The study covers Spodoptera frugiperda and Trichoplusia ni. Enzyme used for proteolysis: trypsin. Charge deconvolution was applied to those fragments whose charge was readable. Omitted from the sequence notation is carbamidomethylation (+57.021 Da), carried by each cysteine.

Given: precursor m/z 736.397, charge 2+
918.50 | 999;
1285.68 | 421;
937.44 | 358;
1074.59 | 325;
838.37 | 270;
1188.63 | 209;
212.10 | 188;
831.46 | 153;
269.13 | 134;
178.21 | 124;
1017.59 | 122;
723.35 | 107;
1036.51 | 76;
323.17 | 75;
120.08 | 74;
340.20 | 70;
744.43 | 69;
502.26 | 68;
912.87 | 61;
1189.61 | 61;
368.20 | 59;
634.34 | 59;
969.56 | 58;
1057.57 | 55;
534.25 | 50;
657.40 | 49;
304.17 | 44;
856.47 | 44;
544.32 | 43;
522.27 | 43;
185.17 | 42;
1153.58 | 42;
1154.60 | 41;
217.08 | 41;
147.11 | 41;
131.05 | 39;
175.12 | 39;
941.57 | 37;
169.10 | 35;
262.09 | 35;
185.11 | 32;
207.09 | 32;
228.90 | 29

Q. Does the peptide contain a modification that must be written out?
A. Nope.

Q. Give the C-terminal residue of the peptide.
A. Arginine [R].

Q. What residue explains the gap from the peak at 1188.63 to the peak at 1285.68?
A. A difference of 97.05 is observed; it matches proline (P), residue mass 97.05.

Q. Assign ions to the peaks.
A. y1 (175.12) | y5 (544.32) | y6 (657.40) | y7 (744.43) | y8 (831.46) | y9 (918.50) | y11 (1074.59) | y12 (1188.63) | y13 (1285.68) | y11-NH3 (1057.57) | y13-H2O++ (634.34) | b2-H2O (169.10) | internal-PN (212.10) | internal-PNG (269.13) | internal-PNGV (368.20)

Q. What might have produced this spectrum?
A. VSPNGVSSSIANLAR (almost certain, 99%)

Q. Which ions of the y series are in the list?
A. y1, y5, y6, y7, y8, y9, y11, y12 and y13.